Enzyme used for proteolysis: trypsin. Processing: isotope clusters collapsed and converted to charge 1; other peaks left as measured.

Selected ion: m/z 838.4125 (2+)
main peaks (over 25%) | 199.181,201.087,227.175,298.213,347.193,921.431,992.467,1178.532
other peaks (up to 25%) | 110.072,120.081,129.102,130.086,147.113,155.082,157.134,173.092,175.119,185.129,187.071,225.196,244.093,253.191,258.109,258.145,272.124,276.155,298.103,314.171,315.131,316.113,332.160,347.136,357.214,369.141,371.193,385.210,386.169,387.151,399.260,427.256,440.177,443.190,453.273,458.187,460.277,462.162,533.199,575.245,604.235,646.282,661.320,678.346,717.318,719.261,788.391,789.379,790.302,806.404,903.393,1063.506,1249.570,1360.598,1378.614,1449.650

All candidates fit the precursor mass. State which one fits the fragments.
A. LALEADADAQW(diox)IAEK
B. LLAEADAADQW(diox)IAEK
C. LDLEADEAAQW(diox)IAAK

B, that is, LLAEADAADQW(diox)IAEK. In terms of matched b and y ions, the counts are 14 for A, 16 for B and 1 for C.

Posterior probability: 90%
Interpreted peaks: 147.113 = y1+, 276.155 = y2+, 347.193 = y3+, 460.277 = y4+, 678.346 = y5+, 806.404 = y6+, 921.431 = y7+, 992.467 = y8+, 1063.506 = y9+, 1178.532 = y10+, 1249.570 = y11+, 1378.614 = y12+, 1449.650 = y13+, 227.175 = b2+, 298.213 = b3+, 427.256 = b4+, 129.102 = y1-H2O+, 130.086 = y1-NH3+, 258.145 = y2-H2O+, 661.320 = y5-NH3+, 788.391 = y6-H2O+, 789.379 = y6-NH3+, 1360.598 = y12-H2O+, 199.181 = a2+, 399.260 = a4+, 157.134 = int(LA-CO), 173.092 = int(AE-CO), 185.129 = int(LA), 187.071 = int(AD), 201.087 = int(AE), 244.093 = int(DQ), 258.109 = int(ADA), 272.124 = int(AEA), 298.103 = int(EAD-H2O), 314.171 = int(LAE), 315.131 = int(ADQ), 316.113 = int(EAD), 332.160 = int(W(diox)I), 347.136 = int(QW(diox)), 385.210 = int(LAEA), 386.169 = int(AADQ), 387.151 = int(AEAD), 462.162 = int(DQW(diox)), 533.199 = int(ADQW(diox)), 575.245 = int(DQW(diox)I)